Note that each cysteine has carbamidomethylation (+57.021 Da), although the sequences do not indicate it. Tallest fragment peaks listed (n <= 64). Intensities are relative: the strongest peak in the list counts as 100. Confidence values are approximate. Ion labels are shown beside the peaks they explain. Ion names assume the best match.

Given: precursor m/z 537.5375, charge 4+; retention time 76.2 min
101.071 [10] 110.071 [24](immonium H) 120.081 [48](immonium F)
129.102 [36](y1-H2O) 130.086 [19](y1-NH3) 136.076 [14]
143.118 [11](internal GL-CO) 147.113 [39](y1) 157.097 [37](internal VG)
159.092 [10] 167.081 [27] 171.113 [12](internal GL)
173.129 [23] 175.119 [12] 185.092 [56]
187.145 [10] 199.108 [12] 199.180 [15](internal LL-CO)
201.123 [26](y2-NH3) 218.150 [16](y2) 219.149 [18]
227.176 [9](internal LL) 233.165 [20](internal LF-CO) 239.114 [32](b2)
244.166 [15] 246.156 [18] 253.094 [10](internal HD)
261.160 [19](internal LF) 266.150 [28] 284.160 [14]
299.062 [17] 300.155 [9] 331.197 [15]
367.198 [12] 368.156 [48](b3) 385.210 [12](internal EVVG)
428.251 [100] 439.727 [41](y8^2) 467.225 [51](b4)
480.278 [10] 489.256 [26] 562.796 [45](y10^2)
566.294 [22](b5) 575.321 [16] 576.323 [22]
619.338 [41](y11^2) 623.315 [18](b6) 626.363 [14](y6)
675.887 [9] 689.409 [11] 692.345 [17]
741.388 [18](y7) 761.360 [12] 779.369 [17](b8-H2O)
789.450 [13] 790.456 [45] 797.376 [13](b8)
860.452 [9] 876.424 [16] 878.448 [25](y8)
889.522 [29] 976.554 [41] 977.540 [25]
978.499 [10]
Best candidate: THEVVGSSLLFVHDHTGLAK, probability 99%
Chemical formula: C96H151N27O29; Mass error: +1.8 ppm; Intensity explained: 50%; Stretches of unproven order: T1-H2, F11-V12, H15-L18

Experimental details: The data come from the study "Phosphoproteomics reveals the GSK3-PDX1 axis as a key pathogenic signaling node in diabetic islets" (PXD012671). The study covers Homo sapiens and Mus musculus. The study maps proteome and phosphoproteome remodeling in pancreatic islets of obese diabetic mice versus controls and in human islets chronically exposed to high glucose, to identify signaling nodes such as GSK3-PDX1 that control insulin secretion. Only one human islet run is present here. Conditions of this sample: material: pancreatic islets. Proteins were proteolysed with trypsin. Precursors were fragmented using HCD; instrument: Q Exactive.